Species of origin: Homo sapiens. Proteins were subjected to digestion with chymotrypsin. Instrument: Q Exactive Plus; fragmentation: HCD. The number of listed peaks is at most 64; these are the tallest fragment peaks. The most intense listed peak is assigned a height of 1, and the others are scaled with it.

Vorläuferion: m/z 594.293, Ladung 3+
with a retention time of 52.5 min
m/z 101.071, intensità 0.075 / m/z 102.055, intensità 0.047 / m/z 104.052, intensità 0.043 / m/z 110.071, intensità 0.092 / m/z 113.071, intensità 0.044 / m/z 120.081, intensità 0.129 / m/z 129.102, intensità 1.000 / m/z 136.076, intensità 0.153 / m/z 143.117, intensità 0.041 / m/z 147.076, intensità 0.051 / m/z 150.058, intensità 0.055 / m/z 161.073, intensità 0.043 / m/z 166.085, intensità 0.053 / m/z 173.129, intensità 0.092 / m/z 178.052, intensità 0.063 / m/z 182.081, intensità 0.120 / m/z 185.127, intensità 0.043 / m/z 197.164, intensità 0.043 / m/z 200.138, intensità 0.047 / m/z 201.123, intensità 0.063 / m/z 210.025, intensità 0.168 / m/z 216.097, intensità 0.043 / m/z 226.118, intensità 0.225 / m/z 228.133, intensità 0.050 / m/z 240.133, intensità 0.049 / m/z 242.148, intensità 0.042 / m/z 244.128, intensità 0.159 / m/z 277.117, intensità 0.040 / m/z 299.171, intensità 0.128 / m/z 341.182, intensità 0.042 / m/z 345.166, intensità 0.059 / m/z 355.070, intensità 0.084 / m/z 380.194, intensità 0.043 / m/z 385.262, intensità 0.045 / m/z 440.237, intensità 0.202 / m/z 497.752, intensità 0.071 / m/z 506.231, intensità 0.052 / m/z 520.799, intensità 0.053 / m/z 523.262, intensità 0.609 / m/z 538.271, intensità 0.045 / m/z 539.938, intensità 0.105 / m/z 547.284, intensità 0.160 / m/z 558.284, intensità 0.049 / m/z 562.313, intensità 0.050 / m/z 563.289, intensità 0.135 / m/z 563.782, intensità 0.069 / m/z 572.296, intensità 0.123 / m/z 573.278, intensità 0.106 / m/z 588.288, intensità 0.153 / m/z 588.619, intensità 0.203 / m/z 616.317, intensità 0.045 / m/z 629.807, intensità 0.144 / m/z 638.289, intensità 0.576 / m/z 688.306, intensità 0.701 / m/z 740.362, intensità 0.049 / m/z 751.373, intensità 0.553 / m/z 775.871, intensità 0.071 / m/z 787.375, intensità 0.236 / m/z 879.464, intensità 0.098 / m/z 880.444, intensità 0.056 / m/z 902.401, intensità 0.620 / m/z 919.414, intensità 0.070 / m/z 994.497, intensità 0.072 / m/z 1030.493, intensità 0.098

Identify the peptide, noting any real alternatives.
GMRVEDVDKLDQRGY [high]

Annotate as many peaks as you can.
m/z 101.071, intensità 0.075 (immonium Q) / m/z 102.055, intensità 0.047 (immonium E) / m/z 104.052, intensità 0.043 (immonium M) / m/z 110.071, intensità 0.092 (?) / m/z 113.071, intensità 0.044 (?) / m/z 120.081, intensità 0.129 (?) / m/z 129.102, intensità 1.000 (?) / m/z 136.076, intensità 0.153 (immonium Y) / m/z 143.117, intensità 0.041 (?) / m/z 147.076, intensità 0.051 (?) / m/z 150.058, intensità 0.055 (?) / m/z 161.073, intensità 0.043 (a2) / m/z 166.085, intensità 0.053 (?) / m/z 173.129, intensità 0.092 (?) / m/z 178.052, intensità 0.063 (?) / m/z 182.081, intensità 0.120 (y1) / m/z 185.127, intensità 0.043 (?) / m/z 197.164, intensità 0.043 (?) / m/z 200.138, intensità 0.047 (?) / m/z 201.123, intensità 0.063 (?) / m/z 210.025, intensità 0.168 (?) / m/z 216.097, intensità 0.043 (?) / m/z 226.118, intensità 0.225 (?) / m/z 228.133, intensità 0.050 (?) / m/z 240.133, intensità 0.049 (?) / m/z 242.148, intensità 0.042 (?) / m/z 244.128, intensità 0.159 (int DK) / m/z 277.117, intensità 0.040 (?) / m/z 299.171, intensità 0.128 (?) / m/z 341.182, intensità 0.042 (?) / m/z 345.166, intensità 0.059 (b3) / m/z 355.070, intensità 0.084 (?) / m/z 380.194, intensità 0.043 (?) / m/z 385.262, intensità 0.045 (?) / m/z 440.237, intensità 0.202 (y7++) / m/z 497.752, intensità 0.071 (y8++) / m/z 506.231, intensità 0.052 (y4-NH3) / m/z 520.799, intensità 0.053 (?) / m/z 523.262, intensità 0.609 (y4) / m/z 538.271, intensità 0.045 (?) / m/z 539.938, intensità 0.105 (?) / m/z 547.284, intensità 0.160 (y9++) / m/z 558.284, intensità 0.049 (?) / m/z 562.313, intensità 0.050 (?) / m/z 563.289, intensità 0.135 (b10-H2O++) / m/z 563.782, intensità 0.069 (b10-NH3++) / m/z 572.296, intensità 0.123 (b10++) / m/z 573.278, intensità 0.106 (b5) / m/z 588.288, intensità 0.153 (p-H2O+++) / m/z 588.619, intensità 0.203 (p-NH3+++) / m/z 616.317, intensità 0.045 (?) / m/z 629.807, intensità 0.144 (b11++) / m/z 638.289, intensità 0.576 (y5) / m/z 688.306, intensità 0.701 (b6) / m/z 740.362, intensità 0.049 (?) / m/z 751.373, intensità 0.553 (y6) / m/z 775.871, intensità 0.071 (?) / m/z 787.375, intensità 0.236 (b7) / m/z 879.464, intensità 0.098 (y7) / m/z 880.444, intensità 0.056 (?) / m/z 902.401, intensità 0.620 (b8) / m/z 919.414, intensità 0.070 (?) / m/z 994.497, intensità 0.072 (y8) / m/z 1030.493, intensità 0.098 (b9)